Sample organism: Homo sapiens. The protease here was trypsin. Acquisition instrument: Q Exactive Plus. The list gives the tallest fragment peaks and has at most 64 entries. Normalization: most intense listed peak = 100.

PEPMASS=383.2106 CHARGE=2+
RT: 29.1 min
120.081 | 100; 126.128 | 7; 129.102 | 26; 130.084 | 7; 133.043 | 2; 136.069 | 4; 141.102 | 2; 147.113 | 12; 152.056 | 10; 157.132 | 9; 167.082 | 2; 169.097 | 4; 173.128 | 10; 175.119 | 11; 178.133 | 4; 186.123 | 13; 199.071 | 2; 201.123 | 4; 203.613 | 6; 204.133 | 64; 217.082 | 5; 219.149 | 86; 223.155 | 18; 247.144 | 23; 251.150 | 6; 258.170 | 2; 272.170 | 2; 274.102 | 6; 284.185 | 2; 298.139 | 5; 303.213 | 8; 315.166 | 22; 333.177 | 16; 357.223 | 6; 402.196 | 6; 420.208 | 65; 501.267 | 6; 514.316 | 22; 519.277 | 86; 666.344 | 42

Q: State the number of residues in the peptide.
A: The peptide has 7 residues.

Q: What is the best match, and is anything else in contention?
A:
* VFVSEGK (99%)

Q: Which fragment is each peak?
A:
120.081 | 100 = immonium F; 126.128 | 7 = ?; 129.102 | 26 = y1-H2O; 130.084 | 7 = y1-NH3; 133.043 | 2 = ?; 136.069 | 4 = ?; 141.102 | 2 = ?; 147.113 | 12 = y1; 152.056 | 10 = ?; 157.132 | 9 = ?; 167.082 | 2 = ?; 169.097 | 4 = ?; 173.128 | 10 = ?; 175.119 | 11 = ?; 178.133 | 4 = ?; 186.123 | 13 = y2-H2O; 199.071 | 2 = int(SE-H2O); 201.123 | 4 = ?; 203.613 | 6 = ?; 204.133 | 64 = y2; 217.082 | 5 = int(SE); 219.149 | 86 = a2; 223.155 | 18 = ?; 247.144 | 23 = b2; 251.150 | 6 = ?; 258.170 | 2 = ?; 272.170 | 2 = ?; 274.102 | 6 = int(SEG); 284.185 | 2 = ?; 298.139 | 5 = ?; 303.213 | 8 = ?; 315.166 | 22 = y3-H2O; 333.177 | 16 = y3; 357.223 | 6 = ?; 402.196 | 6 = y4-H2O; 420.208 | 65 = y4; 501.267 | 6 = y5-H2O; 514.316 | 22 = ?; 519.277 | 86 = y5; 666.344 | 42 = y6

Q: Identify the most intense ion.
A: m/z: 120.081 | Ion: immonium F | Description: the immonium ion of phenylalanine

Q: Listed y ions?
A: y1, y2, y3, y4, y5 and y6.